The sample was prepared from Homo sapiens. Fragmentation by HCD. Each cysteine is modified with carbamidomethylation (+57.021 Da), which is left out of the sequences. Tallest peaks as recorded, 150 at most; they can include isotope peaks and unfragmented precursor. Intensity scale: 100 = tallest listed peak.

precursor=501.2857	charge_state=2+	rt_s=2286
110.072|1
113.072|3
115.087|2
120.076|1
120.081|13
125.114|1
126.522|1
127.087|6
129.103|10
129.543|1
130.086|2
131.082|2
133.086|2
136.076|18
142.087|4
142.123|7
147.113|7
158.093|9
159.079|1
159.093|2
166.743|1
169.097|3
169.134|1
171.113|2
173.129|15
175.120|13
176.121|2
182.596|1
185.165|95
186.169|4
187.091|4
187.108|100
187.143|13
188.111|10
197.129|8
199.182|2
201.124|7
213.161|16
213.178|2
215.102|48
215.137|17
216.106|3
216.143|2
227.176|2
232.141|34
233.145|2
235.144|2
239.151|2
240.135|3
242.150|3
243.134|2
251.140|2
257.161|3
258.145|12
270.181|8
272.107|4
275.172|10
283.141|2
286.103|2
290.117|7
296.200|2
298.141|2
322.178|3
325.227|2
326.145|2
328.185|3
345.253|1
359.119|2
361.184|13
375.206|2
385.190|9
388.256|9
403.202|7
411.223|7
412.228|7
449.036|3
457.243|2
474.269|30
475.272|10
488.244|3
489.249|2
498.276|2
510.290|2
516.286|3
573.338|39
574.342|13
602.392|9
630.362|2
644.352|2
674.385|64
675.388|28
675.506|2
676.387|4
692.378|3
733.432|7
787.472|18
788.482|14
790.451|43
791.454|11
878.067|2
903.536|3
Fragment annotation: 158.09 y1-17; 173.13 int(TV-28); 175.12 y1; 176.12 y1 13C; 185.17 int(VI-28); 186.17 int(VI-28) 13C; 187.11 a2; 187.14 int(IT-28); 188.11 a2 13C; 197.13 int(IT-18); 201.12 int(TV); 213.16 int(VI); 215.10 b2; 215.14 int(IT); 216.11 b2 13C; 216.14 int(IT) 13C; 232.14 y2; 233.15 y2 13C; 243.13 int(IE); 328.19 b3; 361.18 y3; 411.22 b4-18; 457.24 y4-17; 474.27 y4; 475.27 y4 13C; 510.29 b5-18; 573.34 y5; 574.34 y5 13C; 674.39 y6; 675.39 y6 13C; 676.39 y6 13C2; 787.47 y7; 788.48 y7 13C
Suggested sequence: DVITVIEGR (0.99)
Chemical formula: C43H76N12O15 | Matched intensity: 68% | From protein: Activated CDC42 kinase 1 (TNK2, Q07912) | Position in protein: 411-419 | Order not shown by the fragments: D1-V2